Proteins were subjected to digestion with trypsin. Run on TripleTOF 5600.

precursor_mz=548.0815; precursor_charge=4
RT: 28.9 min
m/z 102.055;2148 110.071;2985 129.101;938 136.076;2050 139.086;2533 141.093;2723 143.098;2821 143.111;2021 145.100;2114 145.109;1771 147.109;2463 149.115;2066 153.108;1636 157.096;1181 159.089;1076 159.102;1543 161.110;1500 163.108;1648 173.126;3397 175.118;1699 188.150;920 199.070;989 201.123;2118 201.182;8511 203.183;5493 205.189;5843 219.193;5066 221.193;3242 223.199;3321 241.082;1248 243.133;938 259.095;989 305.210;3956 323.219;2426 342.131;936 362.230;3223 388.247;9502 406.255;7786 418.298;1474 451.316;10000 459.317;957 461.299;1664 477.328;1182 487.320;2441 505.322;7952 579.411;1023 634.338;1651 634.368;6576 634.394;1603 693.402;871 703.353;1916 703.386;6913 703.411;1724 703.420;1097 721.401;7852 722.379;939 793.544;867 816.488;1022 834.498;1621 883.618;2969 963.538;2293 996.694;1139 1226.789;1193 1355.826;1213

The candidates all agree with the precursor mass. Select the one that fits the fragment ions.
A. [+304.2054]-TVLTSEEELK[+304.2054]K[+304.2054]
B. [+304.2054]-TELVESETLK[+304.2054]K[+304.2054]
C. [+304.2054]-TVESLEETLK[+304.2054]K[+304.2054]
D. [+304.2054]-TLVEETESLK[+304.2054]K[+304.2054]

C, which is [+304.2054]-TVESLEETLK[+304.2054]K[+304.2054].

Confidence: high, 99%
Marked peaks:
| m/z | ion |
|---|---|
| 451.316 | y1 |
| 505.322 | b2 |
| 721.401 | b4 |
| 406.255 | b1 |
| 703.386 | b4-H2O |
| 634.368 | b3 |
| 305.210 | tag ion |
| 883.618 | y2 |
| 487.320 | b2-H2O |
| 963.538 | b6 |
| 102.055 | immonium E |
| 834.498 | b5 |
| 1355.826 | y6 |
| 1226.789 | y5 |
| 477.328 | a2 |
| 996.694 | y3 |
| 816.488 | b5-H2O |
| 693.402 | a4 |